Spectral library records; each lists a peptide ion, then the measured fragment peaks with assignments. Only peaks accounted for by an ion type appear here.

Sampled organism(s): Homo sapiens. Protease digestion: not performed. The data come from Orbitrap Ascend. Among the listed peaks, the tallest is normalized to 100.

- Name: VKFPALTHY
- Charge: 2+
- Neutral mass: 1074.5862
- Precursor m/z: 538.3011
peak;MZ;INTENSITY;Ion
1;1075.589;35;precursor
2;848.428;100;y7
3;830.422;9;y7-H2O
4;701.363;63;y6
5;420.189;9;y3
6;375.240;21;b3
7;319.140;16;y2
8;182.082;16;y1
9;136.076;45;immonium Y
10;120.081;31;immonium F
11;110.071;13;immonium H
$$$$
Match confidence: 0.99